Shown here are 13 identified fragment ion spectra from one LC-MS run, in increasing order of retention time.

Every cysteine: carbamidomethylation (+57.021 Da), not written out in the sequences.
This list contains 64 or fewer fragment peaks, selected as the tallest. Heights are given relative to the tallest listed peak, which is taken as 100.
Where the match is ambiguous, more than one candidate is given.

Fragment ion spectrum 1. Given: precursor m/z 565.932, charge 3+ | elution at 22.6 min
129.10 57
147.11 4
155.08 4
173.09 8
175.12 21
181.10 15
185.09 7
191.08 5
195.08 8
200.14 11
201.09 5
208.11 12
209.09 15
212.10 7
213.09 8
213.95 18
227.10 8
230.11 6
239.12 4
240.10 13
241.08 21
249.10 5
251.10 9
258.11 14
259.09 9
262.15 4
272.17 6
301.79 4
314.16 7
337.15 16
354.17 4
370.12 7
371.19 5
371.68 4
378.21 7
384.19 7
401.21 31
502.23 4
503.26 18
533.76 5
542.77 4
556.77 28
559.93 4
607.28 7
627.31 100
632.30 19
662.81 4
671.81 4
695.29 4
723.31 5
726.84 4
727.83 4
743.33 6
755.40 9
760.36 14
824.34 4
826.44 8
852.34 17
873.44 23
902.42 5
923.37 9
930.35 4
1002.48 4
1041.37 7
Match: QPQEEEEAKPEPER
Chance of being right: 99%
Formula: C70H110N20O29; Species: Mus musculus; Measured neutral mass: 1694.774 Da
Peak labels:
m/z 627.31: y5
m/z 401.21: y3
m/z 241.08: int EE-18
m/z 175.12: y1
m/z 852.34: b7-18
m/z 337.15: b3-17
m/z 209.09: b2-17
m/z 258.11: int QE
m/z 240.10: int QE-18
m/z 208.11: b2-18
m/z 200.14: int AK
m/z 923.37: b8-18
m/z 755.40: y6
m/z 259.09: int EE
m/z 826.44: y7
m/z 173.09: int EA-28
m/z 227.10: int PE
m/z 314.16: y5(2+)
m/z 607.28: y10(2+)
m/z 384.19: y3-17
m/z 378.21: y6(2+)
m/z 230.11: int QE-28
m/z 201.09: int EA
m/z 533.76: y9-18(2+)
m/z 671.81: y11(2+)
m/z 662.81: y11-18(2+)
m/z 542.77: y9(2+)
m/z 559.93: p-18(3+)
m/z 726.84: y12-18(2+)

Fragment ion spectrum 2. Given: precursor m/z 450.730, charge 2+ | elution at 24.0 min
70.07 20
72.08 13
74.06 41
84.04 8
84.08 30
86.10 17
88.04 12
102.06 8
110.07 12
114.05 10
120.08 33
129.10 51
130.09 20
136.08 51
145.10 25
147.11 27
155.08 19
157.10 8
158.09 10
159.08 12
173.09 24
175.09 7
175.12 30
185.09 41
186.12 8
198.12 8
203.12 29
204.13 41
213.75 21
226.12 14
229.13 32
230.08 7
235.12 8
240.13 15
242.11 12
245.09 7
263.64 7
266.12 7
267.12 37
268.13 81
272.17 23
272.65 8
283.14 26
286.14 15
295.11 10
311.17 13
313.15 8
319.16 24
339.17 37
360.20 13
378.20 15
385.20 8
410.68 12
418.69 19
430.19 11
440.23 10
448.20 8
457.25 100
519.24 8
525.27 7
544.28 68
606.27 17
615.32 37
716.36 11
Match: (ac)-AATASPGAGR
Chance of being right: 99%
Formula: C36H61N13O14; Species: Mus musculus; Measured neutral mass: 899.445 Da
Peak labels:
m/z 457.25: y5
m/z 268.13: b3-18
m/z 544.28: y6
m/z 74.06: immonium T
m/z 185.09: b2
m/z 339.17: b4-18
m/z 615.32: y7
m/z 229.13: y5(2+)
m/z 175.12: y1
m/z 70.07: immonium P
m/z 286.14: b3
m/z 226.12: int PGA
m/z 360.20: y4
m/z 242.11: int SPG
m/z 716.36: y8
m/z 158.09: y1-17
m/z 440.23: y5-17
m/z 114.05: b1
m/z 313.15: int ASPG
m/z 385.20: y9-18(2+)
m/z 272.65: y6(2+)
m/z 157.10: a2
m/z 263.64: y6-18(2+)

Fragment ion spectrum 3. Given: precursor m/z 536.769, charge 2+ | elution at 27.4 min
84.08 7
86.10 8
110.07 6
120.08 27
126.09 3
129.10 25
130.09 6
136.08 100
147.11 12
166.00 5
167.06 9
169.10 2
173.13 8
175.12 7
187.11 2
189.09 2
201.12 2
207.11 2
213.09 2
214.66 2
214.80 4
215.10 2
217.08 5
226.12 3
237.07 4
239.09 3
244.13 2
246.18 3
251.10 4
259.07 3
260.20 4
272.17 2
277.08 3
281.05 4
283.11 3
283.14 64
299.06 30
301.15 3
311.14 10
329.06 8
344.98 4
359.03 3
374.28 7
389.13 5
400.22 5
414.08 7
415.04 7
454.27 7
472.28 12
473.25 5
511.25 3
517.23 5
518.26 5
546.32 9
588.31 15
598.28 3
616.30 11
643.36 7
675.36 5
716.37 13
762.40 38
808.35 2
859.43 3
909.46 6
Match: YFSEGDKVK
Chance of being right: 99%
Formula: C49H73N11O16; Measured neutral mass: 1071.523 Da
Peak labels:
m/z 136.08: immonium Y
m/z 283.14: a2
m/z 762.40: y7
m/z 120.08: immonium F
m/z 129.10: y1-18
m/z 472.28: y4-17
m/z 147.11: y1
m/z 311.14: b2
m/z 546.32: y5
m/z 374.28: y3
m/z 84.08: immonium K-17
m/z 909.46: y8
m/z 130.09: y1-17
m/z 675.36: y6
m/z 217.08: int SE
m/z 400.22: int GDKV
m/z 389.13: int SEGD
m/z 301.15: int GDK
m/z 246.18: y2
m/z 189.09: int SE-28
m/z 244.13: int DK

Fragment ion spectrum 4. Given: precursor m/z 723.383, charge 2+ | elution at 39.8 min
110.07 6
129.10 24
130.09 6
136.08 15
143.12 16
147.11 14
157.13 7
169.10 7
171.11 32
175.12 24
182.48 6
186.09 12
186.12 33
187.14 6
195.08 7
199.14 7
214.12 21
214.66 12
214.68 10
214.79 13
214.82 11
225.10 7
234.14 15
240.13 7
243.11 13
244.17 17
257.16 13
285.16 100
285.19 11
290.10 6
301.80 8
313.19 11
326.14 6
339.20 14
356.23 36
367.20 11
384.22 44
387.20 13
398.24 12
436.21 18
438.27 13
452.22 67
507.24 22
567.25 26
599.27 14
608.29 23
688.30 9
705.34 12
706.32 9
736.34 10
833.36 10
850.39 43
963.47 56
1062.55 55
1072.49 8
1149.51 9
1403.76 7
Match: VANVVINQTASDSK
Chance of being right: 99%
Formula: C60H104N18O23; Species: Mus musculus; Measured neutral mass: 1444.751 Da
Peak labels:
m/z 285.16: b3
m/z 963.47: y9
m/z 1062.55: y10
m/z 384.22: b4
m/z 850.39: y8
m/z 356.23: a4
m/z 186.12: int NV-28
m/z 171.11: b2
m/z 129.10: y1-18
m/z 608.29: y6
m/z 507.24: y5
m/z 214.12: int NV
m/z 436.21: y4
m/z 143.12: a2
m/z 234.14: y2
m/z 147.11: y1
m/z 257.16: a3
m/z 243.11: int NQ
m/z 186.09: int AN
m/z 313.19: int NVV
m/z 367.20: b4-17
m/z 736.34: y7
m/z 833.36: y8-17
m/z 199.14: int VV
m/z 130.09: y1-17
m/z 290.10: int SDS

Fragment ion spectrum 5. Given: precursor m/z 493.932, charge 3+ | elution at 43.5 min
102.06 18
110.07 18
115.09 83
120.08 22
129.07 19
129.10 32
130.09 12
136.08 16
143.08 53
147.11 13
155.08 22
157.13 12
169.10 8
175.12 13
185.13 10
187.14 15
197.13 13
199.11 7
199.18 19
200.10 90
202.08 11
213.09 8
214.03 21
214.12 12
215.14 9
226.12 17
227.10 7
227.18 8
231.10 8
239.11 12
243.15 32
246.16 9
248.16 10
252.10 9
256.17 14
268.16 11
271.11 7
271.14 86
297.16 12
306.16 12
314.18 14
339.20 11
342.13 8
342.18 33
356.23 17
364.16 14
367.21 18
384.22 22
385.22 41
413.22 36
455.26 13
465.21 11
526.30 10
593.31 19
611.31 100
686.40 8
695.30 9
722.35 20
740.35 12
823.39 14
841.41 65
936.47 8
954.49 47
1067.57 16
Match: AAGAAAIITEPEHTK
Chance of being right: 99%
Formula: C64H106N18O22; Species: Mus musculus; Measured neutral mass: 1478.774 Da
Peak labels:
m/z 611.31: y5
m/z 200.10: b3
m/z 271.14: b4
m/z 115.09: a2
m/z 841.41: y7
m/z 143.08: b2
m/z 954.49: y8
m/z 385.22: y3
m/z 413.22: b6
m/z 342.18: b5
m/z 243.15: a4
m/z 129.10: y1-18
m/z 722.35: y6-18
m/z 593.31: y5-18
m/z 199.18: int II-28
m/z 129.07: int AG
m/z 102.06: immonium E
m/z 367.21: y3-18
m/z 110.07: immonium H
m/z 1067.57: y9
m/z 187.14: int IT-28
m/z 314.18: a5
m/z 823.39: y7-18
m/z 364.16: int PEH
m/z 256.17: int AAI
m/z 197.13: int IT-18
m/z 147.11: y1
m/z 214.12: int AAA
m/z 740.35: y6
m/z 239.11: int HT
m/z 157.13: int AI-28
m/z 297.16: y5-18(2+)
m/z 130.09: y1-17
m/z 306.16: y5(2+)
m/z 465.21: int PEHT
m/z 185.13: int AI
m/z 526.30: b7
m/z 248.16: y2
m/z 215.14: int IT
m/z 936.47: y8-18
m/z 227.18: int II
m/z 213.09: int TE-18
m/z 231.10: int TE
m/z 227.10: int EP
m/z 199.11: int EP-28

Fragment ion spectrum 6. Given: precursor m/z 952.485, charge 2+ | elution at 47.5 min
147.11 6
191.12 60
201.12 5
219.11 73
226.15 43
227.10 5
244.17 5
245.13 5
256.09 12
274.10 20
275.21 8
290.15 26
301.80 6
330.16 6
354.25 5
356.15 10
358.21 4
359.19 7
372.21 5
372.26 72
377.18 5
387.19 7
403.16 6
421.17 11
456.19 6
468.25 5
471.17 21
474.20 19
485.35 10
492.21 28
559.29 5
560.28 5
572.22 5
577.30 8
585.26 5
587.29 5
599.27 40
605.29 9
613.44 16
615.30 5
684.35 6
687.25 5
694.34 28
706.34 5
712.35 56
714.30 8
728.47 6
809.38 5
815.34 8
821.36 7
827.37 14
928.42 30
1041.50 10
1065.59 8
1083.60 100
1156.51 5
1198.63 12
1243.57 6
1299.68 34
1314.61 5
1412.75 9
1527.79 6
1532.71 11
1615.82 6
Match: AFASDITDPEEDKIPKK
Chance of being right: 99%
Formula: C84H134N20O30; Species: Mus musculus; Measured neutral mass: 1902.955 Da
Peak labels:
m/z 1083.60: y9
m/z 219.11: b2
m/z 372.26: y3
m/z 191.12: a2
m/z 712.35: int PEEDKI
m/z 226.15: int PK
m/z 599.27: int PEEDK
m/z 1299.68: y11
m/z 492.21: b5
m/z 290.15: b3
m/z 471.17: int DPEE
m/z 274.10: int ASD
m/z 474.20: b5-18
m/z 613.44: y5
m/z 1198.63: y10
m/z 256.09: int ASD-18
m/z 421.17: int FASD
m/z 1532.71: b14
m/z 356.15: int PEE
m/z 485.35: y4
m/z 1412.75: y12
m/z 605.29: b6
m/z 1065.59: y9-18
m/z 275.21: y2
m/z 577.30: a6
m/z 387.19: int ASDI
m/z 728.47: y6
m/z 1527.79: y13
m/z 330.16: int DIT
m/z 147.11: y1
m/z 587.29: b6-18
m/z 227.10: int PE
m/z 377.18: b4
m/z 354.25: y3-18
m/z 706.34: b7

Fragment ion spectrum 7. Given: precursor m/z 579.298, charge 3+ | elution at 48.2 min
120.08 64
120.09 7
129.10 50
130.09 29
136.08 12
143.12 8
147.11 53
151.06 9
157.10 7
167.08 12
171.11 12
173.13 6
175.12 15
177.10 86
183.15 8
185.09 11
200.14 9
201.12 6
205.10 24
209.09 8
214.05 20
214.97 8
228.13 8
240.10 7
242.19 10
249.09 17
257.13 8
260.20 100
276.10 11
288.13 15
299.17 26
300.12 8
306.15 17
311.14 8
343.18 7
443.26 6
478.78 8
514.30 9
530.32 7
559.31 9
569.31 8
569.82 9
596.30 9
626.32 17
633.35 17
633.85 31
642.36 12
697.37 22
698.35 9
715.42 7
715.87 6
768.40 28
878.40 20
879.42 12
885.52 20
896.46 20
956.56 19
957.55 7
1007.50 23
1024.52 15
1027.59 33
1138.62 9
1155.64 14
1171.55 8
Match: GFTM(ox)QQAAGLRPSDLK
Chance of being right: 99%
Formula: C74H122N22O24S; Species: Mus musculus; Measured neutral mass: 1734.872 Da
Peak labels:
m/z 260.20: y2
m/z 177.10: a2
m/z 120.08: immonium F
m/z 147.11: y1
m/z 129.10: y1-18
m/z 1027.59: y10
m/z 633.85: y12-17(2+)
m/z 130.09: y1-17
m/z 205.10: b2
m/z 885.52: y8
m/z 956.56: y9
m/z 249.09: int TM(ox)
m/z 306.15: b3
m/z 633.35: y12-18(2+)
m/z 288.13: b3-18
m/z 1155.64: y11
m/z 167.08: int PS-18
m/z 171.11: int GL
m/z 642.36: y12(2+)
m/z 276.10: int M(ox)Q
m/z 185.09: int PS
m/z 242.19: y2-18
m/z 559.31: y5
m/z 1138.62: y11-17
m/z 569.82: y11-17(2+)
m/z 514.30: y10(2+)
m/z 300.12: int PSD
m/z 257.13: int QQ
m/z 569.31: y11-18(2+)
m/z 143.12: int GL-28
m/z 478.78: y9(2+)
m/z 715.42: y6
m/z 157.10: int PS-28
m/z 443.26: y8(2+)
m/z 715.87: y13(2+)

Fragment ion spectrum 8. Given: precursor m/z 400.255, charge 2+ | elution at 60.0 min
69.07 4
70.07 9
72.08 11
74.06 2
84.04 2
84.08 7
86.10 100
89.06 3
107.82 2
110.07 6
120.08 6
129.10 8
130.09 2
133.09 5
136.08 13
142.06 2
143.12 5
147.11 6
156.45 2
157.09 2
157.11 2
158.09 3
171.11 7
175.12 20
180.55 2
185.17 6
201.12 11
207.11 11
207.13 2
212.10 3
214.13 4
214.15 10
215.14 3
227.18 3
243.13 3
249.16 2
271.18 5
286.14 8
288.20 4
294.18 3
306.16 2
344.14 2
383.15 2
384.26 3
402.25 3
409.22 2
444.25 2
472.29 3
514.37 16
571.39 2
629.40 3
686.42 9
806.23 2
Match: IGDILLR
Chance of being right: 98%
Formula: C36H66N10O10; Measured neutral mass: 798.495 Da
Peak labels:
m/z 86.10: immonium L/I
m/z 175.12: y1
m/z 514.37: y4
m/z 686.42: y6
m/z 286.14: b3
m/z 171.11: b2
m/z 143.12: a2
m/z 271.18: y2-17
m/z 288.20: y2
m/z 227.18: int IL
m/z 158.09: y1-17
m/z 629.40: y5
m/z 384.26: y3-17
m/z 157.11: y1-18

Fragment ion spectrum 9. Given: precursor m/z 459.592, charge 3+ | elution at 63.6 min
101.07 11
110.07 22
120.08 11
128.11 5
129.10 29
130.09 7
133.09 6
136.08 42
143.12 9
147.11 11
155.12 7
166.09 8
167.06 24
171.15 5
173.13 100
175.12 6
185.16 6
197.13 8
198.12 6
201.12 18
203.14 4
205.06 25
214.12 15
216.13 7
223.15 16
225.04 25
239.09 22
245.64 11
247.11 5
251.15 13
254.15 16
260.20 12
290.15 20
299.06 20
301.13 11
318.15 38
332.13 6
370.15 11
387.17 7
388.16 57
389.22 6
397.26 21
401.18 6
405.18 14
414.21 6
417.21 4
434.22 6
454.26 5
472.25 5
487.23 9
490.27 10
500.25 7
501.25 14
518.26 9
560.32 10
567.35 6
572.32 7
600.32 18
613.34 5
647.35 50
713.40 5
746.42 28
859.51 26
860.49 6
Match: TVM(ox)GILVSYHIK
Chance of being right: 99%
Formula: C63H105N15O17S; Species: Mus musculus; Measured neutral mass: 1375.754 Da
Peak labels:
m/z 173.13: a2
m/z 388.16: int SYH
m/z 647.35: y5
m/z 136.08: immonium Y
m/z 318.15: int M(ox)GI
m/z 129.10: y1-18
m/z 746.42: y6
m/z 859.51: y7
m/z 205.06: int M(ox)G
m/z 110.07: immonium H
m/z 397.26: y3
m/z 201.12: b2
m/z 223.15: int HI-28
m/z 405.18: b4
m/z 501.25: int SYHI
m/z 251.15: int HI
m/z 260.20: y2
m/z 301.13: int YH
m/z 370.15: int SYH-18
m/z 147.11: y1
m/z 490.27: a5
m/z 560.32: y4
m/z 487.23: int VSYH
m/z 518.26: b5
m/z 500.25: b5-18
m/z 130.09: y1-17
m/z 387.17: b4-18
m/z 567.35: b6-64
m/z 414.21: int YHI
m/z 613.34: b6-18
m/z 247.11: int VM(ox)
m/z 454.26: b5-64
m/z 417.21: int VM(ox)GI

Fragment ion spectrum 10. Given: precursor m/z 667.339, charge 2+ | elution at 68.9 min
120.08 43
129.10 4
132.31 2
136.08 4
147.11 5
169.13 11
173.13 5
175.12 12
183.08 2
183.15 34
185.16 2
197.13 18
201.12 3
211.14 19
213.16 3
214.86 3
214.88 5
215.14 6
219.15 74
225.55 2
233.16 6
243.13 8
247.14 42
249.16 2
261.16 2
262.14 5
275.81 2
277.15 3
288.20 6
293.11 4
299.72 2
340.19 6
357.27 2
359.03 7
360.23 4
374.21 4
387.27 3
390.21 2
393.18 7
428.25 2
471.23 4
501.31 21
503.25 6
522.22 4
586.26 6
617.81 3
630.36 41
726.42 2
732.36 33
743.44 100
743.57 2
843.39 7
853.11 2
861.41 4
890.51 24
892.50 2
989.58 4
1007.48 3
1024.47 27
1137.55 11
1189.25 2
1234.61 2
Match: VPIYEPLEMDK
Chance of being right: 99%
Formula: C61H96N12O19S; Species: Mus musculus; Measured neutral mass: 1332.663 Da
Peak labels:
m/z 732.36: y6
m/z 1024.47: y8
m/z 197.13: b2
m/z 1137.55: y9
m/z 169.13: a2
m/z 393.18: y3
m/z 843.39: y7-18
m/z 503.25: int PIYE
m/z 586.26: int PLEMD
m/z 340.19: int EPL
m/z 147.11: y1
m/z 262.14: y2
m/z 861.41: y7
m/z 129.10: y1-18
m/z 136.08: immonium Y
m/z 471.23: int PLEM
m/z 522.22: y4
m/z 374.21: int PIY
m/z 617.81: y10(2+)
m/z 1234.61: y10

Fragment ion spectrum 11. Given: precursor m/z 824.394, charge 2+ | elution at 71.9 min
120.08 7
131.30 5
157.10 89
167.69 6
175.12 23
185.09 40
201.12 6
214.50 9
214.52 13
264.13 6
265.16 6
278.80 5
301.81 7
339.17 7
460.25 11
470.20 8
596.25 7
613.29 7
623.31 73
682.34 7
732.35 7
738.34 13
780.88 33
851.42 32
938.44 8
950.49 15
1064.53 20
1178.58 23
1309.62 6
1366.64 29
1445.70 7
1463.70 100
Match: SPPGMNNVLDYGLDR
Chance of being right: 99%
Formula: C70H110N20O24S; Species: Mus musculus; Measured neutral mass: 1646.773 Da
Peak labels:
m/z 1463.70: y13
m/z 157.10: a2
m/z 623.31: y5
m/z 185.09: b2
m/z 780.88: y14(2+)
m/z 851.42: y7
m/z 1366.64: y12
m/z 175.12: y1
m/z 1178.58: y10
m/z 1064.53: y9
m/z 950.49: y8
m/z 738.34: y6
m/z 460.25: y4
m/z 470.20: b5
m/z 339.17: b4
m/z 732.35: y13(2+)
m/z 264.13: b3-18
m/z 1309.62: y11

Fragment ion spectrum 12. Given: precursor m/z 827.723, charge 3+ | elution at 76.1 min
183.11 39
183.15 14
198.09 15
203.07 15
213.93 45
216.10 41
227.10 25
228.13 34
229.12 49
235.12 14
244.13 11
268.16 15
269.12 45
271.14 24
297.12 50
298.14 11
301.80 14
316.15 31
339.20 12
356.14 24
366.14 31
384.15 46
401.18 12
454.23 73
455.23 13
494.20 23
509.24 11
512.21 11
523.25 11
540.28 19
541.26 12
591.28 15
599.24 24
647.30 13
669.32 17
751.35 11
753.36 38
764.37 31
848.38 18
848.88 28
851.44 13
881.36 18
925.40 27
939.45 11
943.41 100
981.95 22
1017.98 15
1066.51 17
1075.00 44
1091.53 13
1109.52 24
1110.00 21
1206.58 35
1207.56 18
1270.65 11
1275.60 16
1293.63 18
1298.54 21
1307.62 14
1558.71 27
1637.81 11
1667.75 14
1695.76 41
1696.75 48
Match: (pyro)-QGGASQSDKTPEELFHPLGADSQV
Chance of being right: 90%
Formula: C106H161N29O40; Measured neutral mass: 2480.147 Da
Peak labels:
m/z 943.41: b10
m/z 454.23: int PLGAD
m/z 297.12: b4
m/z 229.12: y2-17
m/z 1696.75: b16 iso1
m/z 384.15: b5
m/z 269.12: a4
m/z 1075.00: b21(2+)
m/z 216.10: int GAS
m/z 1695.76: b16
m/z 753.36: int PEELFH
m/z 228.13: y2-18
m/z 366.14: b5-18
m/z 316.15: y3-17
m/z 848.88: b16(2+) iso1
m/z 925.40: b10-18
m/z 1558.71: b15
m/z 356.14: int PEE
m/z 599.24: b7
m/z 1109.52: b22-18(2+)
m/z 494.20: b6-18
m/z 981.95: b19(2+)
m/z 1110.00: b22-17(2+)
m/z 1298.54: b13
m/z 848.38: b16(2+)
m/z 268.16: int PLG
m/z 198.09: a3
m/z 339.20: int PLGA
m/z 541.26: int PLGADS
m/z 512.21: b6

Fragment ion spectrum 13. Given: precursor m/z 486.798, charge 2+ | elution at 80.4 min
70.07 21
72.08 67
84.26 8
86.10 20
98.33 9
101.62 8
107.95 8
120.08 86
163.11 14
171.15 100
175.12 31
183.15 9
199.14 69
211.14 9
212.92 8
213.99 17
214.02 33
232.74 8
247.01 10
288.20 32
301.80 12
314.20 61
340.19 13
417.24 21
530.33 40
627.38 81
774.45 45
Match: VVFPLELR
Chance of being right: 99%
Formula: C47H77N11O11; Measured neutral mass: 971.581 Da
Peak labels:
m/z 171.15: a2
m/z 120.08: immonium F
m/z 627.38: y5
m/z 199.14: b2
m/z 72.08: immonium V
m/z 314.20: y5(2+)
m/z 774.45: y6
m/z 530.33: y4
m/z 288.20: y2
m/z 175.12: y1
m/z 70.07: immonium P
m/z 417.24: y3
m/z 86.10: immonium L/I
m/z 340.19: int PLE
m/z 183.15: int PL-28
m/z 211.14: int PL

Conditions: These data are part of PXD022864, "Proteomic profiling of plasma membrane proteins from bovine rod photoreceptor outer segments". Species in the dataset: Bos taurus and Mus musculus. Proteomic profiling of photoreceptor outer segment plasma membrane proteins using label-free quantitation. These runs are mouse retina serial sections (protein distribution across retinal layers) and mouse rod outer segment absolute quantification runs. Conditions of this sample: material: retina serial section; section number: 6. Enzyme used for proteolysis: trypsin. Fragmentation by HCD; spectra measured on Q Exactive HF.